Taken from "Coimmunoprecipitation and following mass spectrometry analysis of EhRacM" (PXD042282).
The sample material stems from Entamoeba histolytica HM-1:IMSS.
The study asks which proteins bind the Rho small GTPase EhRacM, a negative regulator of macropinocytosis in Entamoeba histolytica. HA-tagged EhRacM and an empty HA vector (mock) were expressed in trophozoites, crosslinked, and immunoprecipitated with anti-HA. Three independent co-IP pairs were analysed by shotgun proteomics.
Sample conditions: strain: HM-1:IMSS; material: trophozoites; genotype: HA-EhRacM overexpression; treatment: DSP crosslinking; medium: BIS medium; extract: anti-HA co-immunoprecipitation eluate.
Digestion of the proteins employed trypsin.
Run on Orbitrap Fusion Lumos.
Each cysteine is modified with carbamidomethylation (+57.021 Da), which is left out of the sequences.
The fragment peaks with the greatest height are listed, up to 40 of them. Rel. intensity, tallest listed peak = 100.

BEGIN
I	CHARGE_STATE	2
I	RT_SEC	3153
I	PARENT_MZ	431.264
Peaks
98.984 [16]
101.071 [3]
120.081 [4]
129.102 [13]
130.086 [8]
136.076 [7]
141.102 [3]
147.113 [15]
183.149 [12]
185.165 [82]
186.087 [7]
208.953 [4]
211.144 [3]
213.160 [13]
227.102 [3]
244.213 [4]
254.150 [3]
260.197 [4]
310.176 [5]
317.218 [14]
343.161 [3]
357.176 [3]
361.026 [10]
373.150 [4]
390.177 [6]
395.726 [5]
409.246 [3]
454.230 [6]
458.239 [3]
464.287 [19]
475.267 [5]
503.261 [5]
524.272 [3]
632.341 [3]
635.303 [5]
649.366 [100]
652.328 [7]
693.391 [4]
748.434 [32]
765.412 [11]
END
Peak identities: {"y1": 147.11, "y2": 260.20, "y3": 317.22, "y4": 464.29, "y6": 649.37, "y7": 748.43, "b2": 213.16, "y1-H2O": 129.10, "y1-NH3": 130.09, "y6-NH3": 632.34, "a2": 185.17, "int GQ": 186.09, "int GQFG": 390.18, "imm(Q)": 101.07, "imm(F)": 120.08}
Plausible peptides:
1. LVGQFGLK (0.99)
PTMs: none
Formula: C41H68N10O10
Share of listed intensity explained: 70%
Backbone bonds with an ion: 6 of 7
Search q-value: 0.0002
Neutral mass: 860.513 Da
Order not shown by the fragments: G3-Q4